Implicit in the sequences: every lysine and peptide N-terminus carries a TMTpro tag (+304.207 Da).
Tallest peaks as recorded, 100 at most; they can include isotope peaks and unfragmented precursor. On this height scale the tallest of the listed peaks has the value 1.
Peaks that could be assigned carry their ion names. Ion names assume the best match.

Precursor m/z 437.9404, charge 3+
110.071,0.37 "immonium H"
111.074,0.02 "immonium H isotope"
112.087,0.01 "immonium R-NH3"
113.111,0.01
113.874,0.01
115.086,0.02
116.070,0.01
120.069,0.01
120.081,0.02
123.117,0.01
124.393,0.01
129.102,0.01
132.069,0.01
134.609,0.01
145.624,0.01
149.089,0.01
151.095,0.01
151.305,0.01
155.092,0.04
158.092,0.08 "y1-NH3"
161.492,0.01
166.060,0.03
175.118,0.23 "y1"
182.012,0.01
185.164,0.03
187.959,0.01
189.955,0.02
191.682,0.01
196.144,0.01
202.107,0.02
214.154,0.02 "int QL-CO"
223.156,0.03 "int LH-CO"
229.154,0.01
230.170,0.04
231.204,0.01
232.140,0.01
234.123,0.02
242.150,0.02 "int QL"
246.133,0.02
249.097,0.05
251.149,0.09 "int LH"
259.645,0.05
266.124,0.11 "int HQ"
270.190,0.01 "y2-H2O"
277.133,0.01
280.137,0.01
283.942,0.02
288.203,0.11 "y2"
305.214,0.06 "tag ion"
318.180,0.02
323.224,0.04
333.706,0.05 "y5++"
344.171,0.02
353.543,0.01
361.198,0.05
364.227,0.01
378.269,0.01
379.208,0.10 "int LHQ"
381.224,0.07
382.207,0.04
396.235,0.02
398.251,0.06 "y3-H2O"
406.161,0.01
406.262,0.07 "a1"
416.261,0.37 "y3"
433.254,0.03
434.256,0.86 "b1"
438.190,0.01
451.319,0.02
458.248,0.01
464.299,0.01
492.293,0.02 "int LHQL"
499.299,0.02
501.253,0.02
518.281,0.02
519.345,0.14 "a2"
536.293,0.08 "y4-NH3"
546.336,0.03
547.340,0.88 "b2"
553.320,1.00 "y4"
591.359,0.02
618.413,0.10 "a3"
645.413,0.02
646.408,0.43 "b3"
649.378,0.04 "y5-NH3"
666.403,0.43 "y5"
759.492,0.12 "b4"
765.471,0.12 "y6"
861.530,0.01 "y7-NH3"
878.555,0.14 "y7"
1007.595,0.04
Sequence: ELVLHQLR
Match probability: 99%
Also possible: -
Elemental formula: C53[13C]7H103N15[15N]2O15
Monoisotopic mass: 1310.7995 Da
Share of listed intensity explained: 84%
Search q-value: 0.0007
Precursor neutral mass: 1310.799 Da
Order not shown by the fragments: none

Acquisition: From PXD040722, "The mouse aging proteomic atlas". Source organism: Mus musculus. Experimental condition: strain: C57BL/6J; genotype: wild type; mixed in run: ages 6, 15, 24 and 30 months. The digest was prepared with trypsin. Mass spectrometer used: Orbitrap Fusion Lumos.